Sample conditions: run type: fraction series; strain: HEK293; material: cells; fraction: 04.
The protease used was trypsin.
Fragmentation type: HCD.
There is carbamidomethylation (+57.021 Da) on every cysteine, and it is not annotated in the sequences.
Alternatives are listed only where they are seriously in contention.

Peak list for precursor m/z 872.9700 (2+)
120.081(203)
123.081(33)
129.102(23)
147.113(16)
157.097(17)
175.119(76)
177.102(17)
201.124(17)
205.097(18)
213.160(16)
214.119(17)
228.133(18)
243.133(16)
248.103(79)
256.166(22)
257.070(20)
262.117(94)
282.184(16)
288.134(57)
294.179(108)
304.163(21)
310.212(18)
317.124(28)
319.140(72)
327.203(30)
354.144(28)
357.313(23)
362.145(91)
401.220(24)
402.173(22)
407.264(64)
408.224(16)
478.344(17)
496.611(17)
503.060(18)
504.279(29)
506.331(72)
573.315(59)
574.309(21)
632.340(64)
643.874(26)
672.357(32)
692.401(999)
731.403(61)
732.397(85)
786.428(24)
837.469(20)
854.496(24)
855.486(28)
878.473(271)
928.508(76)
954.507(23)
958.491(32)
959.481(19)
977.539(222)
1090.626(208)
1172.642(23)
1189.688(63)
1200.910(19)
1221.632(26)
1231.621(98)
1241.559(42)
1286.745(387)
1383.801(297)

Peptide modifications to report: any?
Yes. On the peptide: carbamylation on the N-terminus.

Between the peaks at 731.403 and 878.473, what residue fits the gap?
The residue mass of phenylalanine (F) is 147.068, which matches the gap of 147.070.

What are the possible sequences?
(+43.01)-GFNPPVLVFVQSIER - near certain

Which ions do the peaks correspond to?
120.081 imm F; 175.119 y1; 201.124 internal-SI; 213.160 internal-VL; 228.133 internal-VQ; 243.133 internal-IE; 248.103 b2; 262.117 internal-FN; 294.179 internal-PPV; 304.163 y2; 310.212 internal-PVL; 362.145 b3; 407.264 internal-PPVL; 408.224 internal-NPPV; 504.279 y4; 506.331 internal-PPVLV; 632.340 y5; 643.874 y11(2+); 692.401 y12(2+); 731.403 y6; 878.473 y7; 977.539 y8; 1090.626 y9; 1189.688 y10; 1286.745 y11; 1383.801 y12

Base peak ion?
m/z 692.401 is labelled y12(2+), which refers to the last 12 residues (PPVLVFVQSIER), charge 2+.

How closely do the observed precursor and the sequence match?
The calculated m/z comes out at 872.9727, for an error of -3.1 ppm.